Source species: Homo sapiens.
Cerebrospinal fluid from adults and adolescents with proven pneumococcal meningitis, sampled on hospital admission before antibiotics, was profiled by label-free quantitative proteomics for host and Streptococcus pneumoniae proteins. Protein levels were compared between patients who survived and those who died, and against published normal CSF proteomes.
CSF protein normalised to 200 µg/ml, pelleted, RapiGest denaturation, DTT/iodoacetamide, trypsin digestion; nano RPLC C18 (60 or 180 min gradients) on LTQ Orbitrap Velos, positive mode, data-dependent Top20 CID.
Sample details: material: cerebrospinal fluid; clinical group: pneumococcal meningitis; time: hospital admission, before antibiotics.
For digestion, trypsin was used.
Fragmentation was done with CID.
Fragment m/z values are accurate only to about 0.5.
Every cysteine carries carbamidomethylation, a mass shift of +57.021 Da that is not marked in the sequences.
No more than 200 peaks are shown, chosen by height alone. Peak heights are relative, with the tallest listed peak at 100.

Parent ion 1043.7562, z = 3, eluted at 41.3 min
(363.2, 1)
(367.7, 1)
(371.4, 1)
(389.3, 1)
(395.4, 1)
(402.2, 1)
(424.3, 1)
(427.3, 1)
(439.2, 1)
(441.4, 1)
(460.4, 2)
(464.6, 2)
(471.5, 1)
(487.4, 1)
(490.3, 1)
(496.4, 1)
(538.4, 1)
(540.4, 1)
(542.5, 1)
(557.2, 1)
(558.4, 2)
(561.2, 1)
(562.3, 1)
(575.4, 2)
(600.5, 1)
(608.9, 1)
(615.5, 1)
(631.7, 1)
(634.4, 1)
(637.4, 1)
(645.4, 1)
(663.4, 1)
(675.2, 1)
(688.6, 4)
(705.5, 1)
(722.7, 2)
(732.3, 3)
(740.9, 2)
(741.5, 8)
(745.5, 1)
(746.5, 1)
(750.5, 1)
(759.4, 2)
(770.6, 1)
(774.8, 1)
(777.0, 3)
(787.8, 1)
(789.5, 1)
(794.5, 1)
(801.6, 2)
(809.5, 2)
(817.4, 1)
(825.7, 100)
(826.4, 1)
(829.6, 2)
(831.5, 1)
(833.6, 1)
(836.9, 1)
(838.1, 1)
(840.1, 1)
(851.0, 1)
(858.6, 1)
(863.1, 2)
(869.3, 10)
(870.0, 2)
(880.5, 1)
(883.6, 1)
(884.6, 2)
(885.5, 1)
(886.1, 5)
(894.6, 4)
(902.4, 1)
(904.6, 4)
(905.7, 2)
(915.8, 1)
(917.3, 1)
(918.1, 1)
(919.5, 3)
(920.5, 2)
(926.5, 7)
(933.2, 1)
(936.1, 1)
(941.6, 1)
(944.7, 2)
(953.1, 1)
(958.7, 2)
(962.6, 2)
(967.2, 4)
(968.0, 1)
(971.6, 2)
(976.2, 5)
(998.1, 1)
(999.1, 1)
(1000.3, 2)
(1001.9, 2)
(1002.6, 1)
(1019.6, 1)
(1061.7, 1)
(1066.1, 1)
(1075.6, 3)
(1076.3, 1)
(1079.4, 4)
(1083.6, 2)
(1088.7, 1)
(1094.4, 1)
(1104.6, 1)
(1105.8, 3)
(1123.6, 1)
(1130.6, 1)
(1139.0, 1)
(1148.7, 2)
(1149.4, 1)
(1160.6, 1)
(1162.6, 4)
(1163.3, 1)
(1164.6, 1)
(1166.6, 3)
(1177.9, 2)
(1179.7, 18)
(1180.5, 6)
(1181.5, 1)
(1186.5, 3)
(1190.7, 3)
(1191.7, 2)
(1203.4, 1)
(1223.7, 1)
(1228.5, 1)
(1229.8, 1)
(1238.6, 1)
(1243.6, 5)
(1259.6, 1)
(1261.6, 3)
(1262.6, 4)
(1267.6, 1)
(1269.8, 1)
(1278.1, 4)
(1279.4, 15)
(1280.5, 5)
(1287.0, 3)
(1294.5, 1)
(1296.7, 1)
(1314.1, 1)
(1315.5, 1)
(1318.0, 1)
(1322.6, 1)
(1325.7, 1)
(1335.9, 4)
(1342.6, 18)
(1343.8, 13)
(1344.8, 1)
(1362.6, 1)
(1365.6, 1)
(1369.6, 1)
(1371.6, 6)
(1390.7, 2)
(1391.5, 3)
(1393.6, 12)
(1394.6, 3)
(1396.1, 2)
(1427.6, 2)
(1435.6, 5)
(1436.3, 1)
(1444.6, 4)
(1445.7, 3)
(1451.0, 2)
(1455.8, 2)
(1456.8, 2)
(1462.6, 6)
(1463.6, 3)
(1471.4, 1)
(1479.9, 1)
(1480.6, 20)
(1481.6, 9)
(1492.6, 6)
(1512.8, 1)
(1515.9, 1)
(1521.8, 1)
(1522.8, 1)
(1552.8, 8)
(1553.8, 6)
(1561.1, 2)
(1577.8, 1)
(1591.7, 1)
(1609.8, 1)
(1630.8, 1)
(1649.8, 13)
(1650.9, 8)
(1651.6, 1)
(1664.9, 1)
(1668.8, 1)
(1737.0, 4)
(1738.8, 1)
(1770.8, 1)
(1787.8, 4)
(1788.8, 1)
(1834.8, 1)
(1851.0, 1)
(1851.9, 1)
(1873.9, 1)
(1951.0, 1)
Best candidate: HSDFASNCCSINSPPLYCDSEIDAELK (0.99)
Explained intensity: 57%; Backbone bonds with an ion: 14 of 26; Source protein: Vitamin D-binding protein (GC, P02774); Protein positions: 445-471; Species: Homo sapiens; Neutral mass: 3128.247 Da
Fragment ions: 575.4 y_5+, 759.4 b_7+, 777.0 y_13++, 825.7 y_14++, 869.3 y_15++, 894.6 b_16++, 904.6 y_8+, 905.7 y_8+ 13C, 919.5 b_8+, 920.5 b_8+ 13C, 976.2 b_17++, 1079.4 b_9+, 1162.6 y_10-NH3+, 1166.6 b_10+, 1179.7 y_10+, 1180.5 y_10+ 13C, 1261.6 b_11-H2O+, 1262.6 b_11-NH3+, 1279.4 b_11+, 1280.5 b_11+ 13C, 1335.9 b_23++, 1342.6 y_11+, 1343.8 y_11+ 13C, 1393.6 b_12+, 1394.6 b_12+ 13C, 1435.6 b_25++, 1462.6 b_13-H2O+, 1463.6 b_13-H2O+ 13C, 1480.6 b_13+, 1481.6 b_13+ 13C, 1552.8 y_13+, 1553.8 y_13+ 13C, 1649.8 y_14+, 1650.9 y_14+ 13C, 1787.8 b_16+, 1788.8 b_16+ 13C